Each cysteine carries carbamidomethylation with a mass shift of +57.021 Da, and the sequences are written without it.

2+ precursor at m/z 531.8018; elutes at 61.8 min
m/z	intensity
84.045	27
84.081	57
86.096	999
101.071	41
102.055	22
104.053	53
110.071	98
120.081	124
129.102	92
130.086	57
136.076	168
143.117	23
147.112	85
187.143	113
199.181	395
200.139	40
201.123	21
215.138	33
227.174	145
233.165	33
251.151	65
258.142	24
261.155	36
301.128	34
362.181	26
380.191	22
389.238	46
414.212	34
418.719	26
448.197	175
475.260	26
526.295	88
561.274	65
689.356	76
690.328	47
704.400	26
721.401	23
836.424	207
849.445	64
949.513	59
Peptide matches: {"ILFYHLEK": "99%"}
Mods: none
Chemical formula: C53H79N11O12
Share of listed intensity explained: 84%
Protein's organism: Saccharomyces cerevisiae
Observed mass: 1061.589 Da
Annotation: [(84.045, "Imm-E-18"), (84.081, "Imm-K-17"), (86.096, "Imm-L/I"), (102.055, "Imm-E"), (110.071, "Imm-H"), (120.081, "Imm-F"), (129.102, "y1-18"), (130.086, "y1-17"), (136.076, "Imm-Y"), (147.112, "y1"), (199.181, "a2"), (227.174, "b2"), (251.151, "int(HL)"), (258.142, "y2-18"), (301.128, "int(YH)"), (362.181, "int(HLE-18)"), (380.191, "int(HLE)"), (389.238, "y3"), (414.212, "int(YHL)"), (418.719, "y6(2+)"), (448.197, "int(FYH)"), (475.260, "y7(2+)"), (526.295, "y4"), (689.356, "y5"), (836.424, "y6"), (949.513, "y7")]

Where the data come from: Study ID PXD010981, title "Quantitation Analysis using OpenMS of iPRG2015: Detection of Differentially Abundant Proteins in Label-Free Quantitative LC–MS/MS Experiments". Origin (species): Saccharomyces cerevisiae. Experimental condition: strain: S288c (ATCC 204508); material: tryptic digest of whole cells with spiked-in protein digests; spike-in mixture: sample 1. For digestion, trypsin was used. Instrument: Q Exactive; fragmentation: HCD.